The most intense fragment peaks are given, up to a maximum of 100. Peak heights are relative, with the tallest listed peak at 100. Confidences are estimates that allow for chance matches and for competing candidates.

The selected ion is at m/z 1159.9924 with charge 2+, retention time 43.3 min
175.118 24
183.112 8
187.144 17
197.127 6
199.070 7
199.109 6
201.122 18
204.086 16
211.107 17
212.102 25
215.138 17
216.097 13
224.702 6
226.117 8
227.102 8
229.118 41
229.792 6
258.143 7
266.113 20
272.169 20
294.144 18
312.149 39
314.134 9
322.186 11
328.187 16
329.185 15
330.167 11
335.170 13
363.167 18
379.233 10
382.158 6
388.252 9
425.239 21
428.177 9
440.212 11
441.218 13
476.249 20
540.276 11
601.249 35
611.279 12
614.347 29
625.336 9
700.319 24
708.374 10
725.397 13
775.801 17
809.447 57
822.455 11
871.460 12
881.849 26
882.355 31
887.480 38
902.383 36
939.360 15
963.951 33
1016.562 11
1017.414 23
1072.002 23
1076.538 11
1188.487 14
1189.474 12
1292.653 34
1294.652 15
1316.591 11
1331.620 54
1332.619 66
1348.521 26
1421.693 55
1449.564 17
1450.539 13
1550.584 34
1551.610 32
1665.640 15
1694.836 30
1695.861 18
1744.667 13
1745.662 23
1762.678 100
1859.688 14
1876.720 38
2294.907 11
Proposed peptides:
* EVTINPDTTC(cam)GNDW(ox)VC(cam)EHR | 90%
Modified residues: carbamidomethylation on C10, oxidation on W14 and carbamidomethylation on C16; Mass error: +0.5 ppm; Share of listed intensity explained: 40%; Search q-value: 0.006; Neutral mass: 2317.970 Da; Order taken from the database: E1-V2, G11-N12, E17-H18
Matched peaks: 175.12: y1 | 441.22: y3 | 601.25: y4 | 700.32: y5 | 902.38: y6 | 1017.41: y7 | 1188.49: y9 | 1348.52: y10 | 1449.56: y11 | 1550.58: y12 | 775.80: y12^2 | 1665.64: y13 | 1762.68: y14 | 881.85: y14^2 | 1876.72: y15 | 229.12: b2 | 330.17: b3 | 1744.67: y14-H2O | 1745.66: y14-NH3 | 1859.69: y15-NH3 | 211.11: b2-H2O | 425.24: b4-H2O | 540.28: b5-NH3 | 201.12: a2 | 314.13: int. PDT | 428.18: int. NPDT | 440.21: int. INPD | 882.36: y14^2+i

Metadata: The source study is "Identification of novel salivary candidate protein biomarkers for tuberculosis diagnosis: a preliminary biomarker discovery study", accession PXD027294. The sample was obtained from Homo sapiens. The sample: material: saliva. Proteolysis was carried out with trypsin. Peptides were fragmented with HCD and the spectra were recorded on Q Exactive.